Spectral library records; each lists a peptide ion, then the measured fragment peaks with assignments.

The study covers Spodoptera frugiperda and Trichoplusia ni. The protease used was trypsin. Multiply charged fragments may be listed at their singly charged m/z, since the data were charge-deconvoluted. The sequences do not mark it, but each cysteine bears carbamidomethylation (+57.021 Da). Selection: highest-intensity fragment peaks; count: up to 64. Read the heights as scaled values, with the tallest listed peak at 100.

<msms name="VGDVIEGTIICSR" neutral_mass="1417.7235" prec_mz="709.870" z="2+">
<x>129.1021 157.0970 175.1191 182.0923 185.0921 185.1649 186.0875 187.0716 187.1076 197.1284 201.1237 204.1344 213.1592 215.1036 215.1390 229.1176 243.1343 244.1294 256.1667 261.1550 262.1522 272.1241 284.1605 286.1404 314.1457 315.1312 342.2032 343.1980 357.2148 371.1919 385.2082 399.1884 405.1530 422.1824 456.2819 457.2100 484.2772 498.1849 535.2675 585.3208 604.2740 620.2822 648.3477 680.1914 736.3126 749.3969 771.3596 788.4059 806.4195 834.3793 835.3773 905.4115 906.4188 912.4544 917.4552 935.4618 941.4568 970.4026 1005.4583 1048.5471 1133.5284 1147.6014 1263.6460 1319.6530</x>
<height>2 2 2 2 6 2 6 1 8 2 1 3 5 1 5 2 2 1 1 1 2 54 5 8 1 2 1 29 1 14 6 7 4 6 5 1 2 2 9 2 2 1 8 2 2 6 1 2 66 2 3 2 8 1 12 100 1 2 1 61 8 5 2 2</height>
<label>"a2" "b2" "y1" "" "" "internal VI-CO" "" "internal EG" "internal DV-CO" "internal TI-H2O" "" "" "internal VI" "internal DV" "internal TI" "" "internal IE" "a3" "" "" "y2" "b3" "" "" "" "" "internal VIE" "a4" "" "b4" "internal GDVI" "" "y3-NH3" "y3" "a5" "" "b5" "" "y4" "" "" "" "y5" "" "" "y6" "" "y7-H2O" "y7" "" "" "" "" "" "y8-H2O" "y8" "" "" "" "y9" "" "" "" "y12"</label>
</msms>
Assignment confidence: 0.99

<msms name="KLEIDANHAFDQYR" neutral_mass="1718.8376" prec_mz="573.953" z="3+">
<x>129.0929 129.1025 136.0755 140.0616 148.4571 157.1332 175.1189 197.1299 197.1650 201.1241 215.1389 225.1595 242.1874 243.1339 340.1460 371.2320 396.5006 407.7351 452.7320 466.2419 525.7407 562.9365 568.9460 581.2704 610.2639 619.7908 722.3210 728.3366 739.8405 767.3978 784.4276 786.4261 797.8763 799.3752 876.4639 893.4866 921.4814 936.4346 945.8457 1050.4729 1051.4614 1056.3730 1104.4928 1121.5134 1131.0082 1205.2466 1236.5422 1236.5646 1237.5247 1332.5935 1349.6271 1461.6498 1479.6650 1574.7369 1587.3850 1591.7487 1702.8322</x>
<height>3 51 4 2 2 2 9 3 9 3 12 4 4 5 3 3 3 3 5 37 3 5 10 14 4 4 10 100 24 15 25 3 4 94 9 17 16 52 3 5 4 3 9 13 4 3 17 5 3 8 31 42 50 21 4 60 21</height>
<label>"" "" "imm(Y)" "" "" "" "y1" "" "" "" "internal LE-CO" "b2-NH3" "b2" "internal LE" "" "b3" "" "" "b8-NH3++" "y3" "y8++" "" "" "y4" "y10-NH3++" "" "" "y5" "y12++" "b7-NH3" "b7" "" "" "y6" "" "a8" "b8" "y7" "" "y8" "" "" "y9-NH3" "y9" "" "" "y10" "" "" "y11-NH3" "y11" "y12-NH3" "" "y13-NH3" "" "y13" ""</label>
</msms>
Assignment confidence: 0.99

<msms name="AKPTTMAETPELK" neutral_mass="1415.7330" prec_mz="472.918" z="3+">
<x>129.1024 130.0863 136.0758 143.1181 147.1132 171.1128 173.0922 175.1191 178.2102 181.0970 186.1246 199.1076 199.1806 200.1398 201.0878 204.1342 227.1026 239.1131 243.6507 246.1816 255.1461 260.1971 282.1459 283.1779 300.1545 301.1873 340.1871 389.2403 423.2265 431.1952 444.2065 454.2431 455.2267 456.2464 481.2784 486.2922 499.2889 502.2338 537.2697 587.3477 613.3132 630.3292 698.3748 700.3331 701.3564 716.3868 719.3575 769.4093 787.4197 797.3568 813.4001 814.3840 815.3767 830.4026 832.4395 900.4552 918.4654 960.4468</x>
<height>20 2 4 2 10 2 1 1 1 1 1 3 3 3 2 5 8 1 4 1 1 9 5 5 4 100 3 2 3 1 1 2 1 3 1 26 3 1 3 9 1 3 4 3 1 9 8 4 16 1 1 1 2 1 2 1 2 1</height>
<label>"y1-H2O" "y1-NH3" "" "" "y1" "" "" "" "" "" "" "" "" "b2" "" "" "" "" "y4++" "" "" "y2" "internal PTT-H2O" "" "internal PTT" "" "internal PEL" "y3" "" "internal PTTM" "" "" "" "" "b5-H2O" "y4" "b5" "internal PTTMA" "" "y5" "" "b6" "y6-H2O" "" "" "y6" "" "y7-H2O" "y7" "" "" "" "" "b8" "" "y8-H2O" "y8" ""</label>
</msms>
Assignment confidence: 0.98